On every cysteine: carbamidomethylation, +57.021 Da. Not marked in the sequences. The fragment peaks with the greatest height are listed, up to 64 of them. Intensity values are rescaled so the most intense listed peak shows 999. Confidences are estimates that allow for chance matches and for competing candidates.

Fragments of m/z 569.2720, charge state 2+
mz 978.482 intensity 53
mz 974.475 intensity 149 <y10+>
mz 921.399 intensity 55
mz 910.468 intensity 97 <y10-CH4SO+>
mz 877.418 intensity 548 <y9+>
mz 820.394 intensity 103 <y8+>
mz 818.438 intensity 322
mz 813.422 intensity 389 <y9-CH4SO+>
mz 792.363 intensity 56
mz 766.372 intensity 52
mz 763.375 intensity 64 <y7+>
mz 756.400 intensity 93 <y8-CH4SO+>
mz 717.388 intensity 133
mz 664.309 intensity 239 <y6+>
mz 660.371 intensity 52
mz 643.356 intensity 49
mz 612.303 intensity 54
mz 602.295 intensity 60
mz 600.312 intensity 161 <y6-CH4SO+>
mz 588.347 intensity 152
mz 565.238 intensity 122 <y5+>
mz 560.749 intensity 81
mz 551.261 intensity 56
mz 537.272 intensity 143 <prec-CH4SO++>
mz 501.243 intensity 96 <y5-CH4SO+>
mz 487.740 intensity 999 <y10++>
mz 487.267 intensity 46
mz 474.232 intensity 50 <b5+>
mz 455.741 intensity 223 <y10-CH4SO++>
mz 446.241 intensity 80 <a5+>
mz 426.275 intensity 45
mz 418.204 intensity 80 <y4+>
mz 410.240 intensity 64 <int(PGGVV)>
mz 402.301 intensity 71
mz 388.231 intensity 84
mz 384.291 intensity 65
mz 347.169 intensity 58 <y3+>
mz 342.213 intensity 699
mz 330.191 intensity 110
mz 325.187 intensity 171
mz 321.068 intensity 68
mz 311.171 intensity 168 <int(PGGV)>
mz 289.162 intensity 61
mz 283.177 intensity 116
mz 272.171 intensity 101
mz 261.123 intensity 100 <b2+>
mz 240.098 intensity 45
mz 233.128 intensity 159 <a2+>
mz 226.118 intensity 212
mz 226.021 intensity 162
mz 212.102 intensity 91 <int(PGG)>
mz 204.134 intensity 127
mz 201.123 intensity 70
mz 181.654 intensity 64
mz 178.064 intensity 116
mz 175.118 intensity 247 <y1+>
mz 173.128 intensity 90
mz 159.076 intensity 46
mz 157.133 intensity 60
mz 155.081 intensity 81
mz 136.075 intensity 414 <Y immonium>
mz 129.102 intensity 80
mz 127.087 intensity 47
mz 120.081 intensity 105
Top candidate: YPGGVVM[+15.9949]AGDR
Probability: 99%
Molecular formula: C48H76N14O16S
Monoisotopic mass: 1136.5284 Da
Mass error: +0.9 ppm
Explained intensity: 55%
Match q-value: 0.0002
From protein: Proteasome subunit beta (prcB, P9WHT9)
Neutral mass: 1136.529 Da
Order not shown by the fragments: G9-D10

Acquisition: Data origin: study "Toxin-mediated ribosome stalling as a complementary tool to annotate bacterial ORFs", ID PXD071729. Origin (species): Mycobacterium tuberculosis H37Rv. Proteolysis: trypsin. Instrument for these spectra: Orbitrap Eclipse.